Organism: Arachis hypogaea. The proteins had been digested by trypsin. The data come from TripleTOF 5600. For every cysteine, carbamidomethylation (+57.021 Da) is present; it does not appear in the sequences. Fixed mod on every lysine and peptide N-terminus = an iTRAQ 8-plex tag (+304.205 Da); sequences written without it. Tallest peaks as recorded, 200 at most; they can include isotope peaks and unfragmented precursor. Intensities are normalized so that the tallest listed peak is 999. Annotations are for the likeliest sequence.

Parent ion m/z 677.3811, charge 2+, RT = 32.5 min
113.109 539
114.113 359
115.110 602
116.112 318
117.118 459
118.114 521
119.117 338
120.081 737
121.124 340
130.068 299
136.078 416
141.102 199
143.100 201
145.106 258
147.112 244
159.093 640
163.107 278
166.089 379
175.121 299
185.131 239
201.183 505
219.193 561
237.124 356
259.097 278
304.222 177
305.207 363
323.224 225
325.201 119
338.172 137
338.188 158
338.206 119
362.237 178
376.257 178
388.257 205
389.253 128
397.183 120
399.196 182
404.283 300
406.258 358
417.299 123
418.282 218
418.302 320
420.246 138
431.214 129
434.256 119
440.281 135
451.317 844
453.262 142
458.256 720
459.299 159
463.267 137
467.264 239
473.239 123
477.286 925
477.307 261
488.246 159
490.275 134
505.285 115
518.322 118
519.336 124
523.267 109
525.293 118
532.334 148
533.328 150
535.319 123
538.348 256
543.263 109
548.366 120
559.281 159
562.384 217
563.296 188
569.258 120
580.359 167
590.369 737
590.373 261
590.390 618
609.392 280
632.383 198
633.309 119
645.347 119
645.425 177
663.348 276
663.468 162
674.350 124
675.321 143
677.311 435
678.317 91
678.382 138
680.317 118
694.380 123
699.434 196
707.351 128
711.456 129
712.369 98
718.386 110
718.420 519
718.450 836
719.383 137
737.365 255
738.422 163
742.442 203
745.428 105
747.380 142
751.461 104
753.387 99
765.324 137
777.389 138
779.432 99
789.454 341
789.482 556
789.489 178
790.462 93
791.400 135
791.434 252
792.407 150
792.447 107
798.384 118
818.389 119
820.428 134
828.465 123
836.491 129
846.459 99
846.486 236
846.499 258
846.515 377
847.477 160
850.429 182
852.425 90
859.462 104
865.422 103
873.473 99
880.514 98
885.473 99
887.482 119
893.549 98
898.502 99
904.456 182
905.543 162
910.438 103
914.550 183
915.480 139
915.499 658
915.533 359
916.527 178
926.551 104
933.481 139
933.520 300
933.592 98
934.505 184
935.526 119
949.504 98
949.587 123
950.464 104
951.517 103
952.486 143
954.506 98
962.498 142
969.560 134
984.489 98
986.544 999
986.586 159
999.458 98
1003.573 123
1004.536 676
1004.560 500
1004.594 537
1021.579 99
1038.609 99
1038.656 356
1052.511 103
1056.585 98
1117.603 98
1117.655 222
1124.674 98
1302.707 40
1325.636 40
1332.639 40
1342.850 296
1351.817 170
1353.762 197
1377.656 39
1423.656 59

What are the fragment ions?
[(113.109, "tag reporter"), (114.113, "tag reporter"), (115.110, "tag reporter"), (116.112, "tag reporter"), (117.118, "tag reporter"), (118.114, "tag reporter"), (119.117, "tag reporter"), (166.089, "y1"), (237.124, "y2"), (406.258, "b1"), (477.307, "b2"), (490.275, "y5-H2O"), (562.384, "a3"), (590.373, "b3"), (718.450, "b4"), (747.380, "y8-NH3"), (789.482, "b5"), (846.499, "b6"), (859.462, "y9-H2O"), (905.543, "a7"), (915.533, "b7-H2O"), (933.520, "b7"), (986.544, "b8-H2O"), (1004.560, "b8"), (1117.655, "b9"), (1353.762, "precursor")]

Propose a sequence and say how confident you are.
TAIQAGSALAF (99%)

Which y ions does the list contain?
y1 and y2.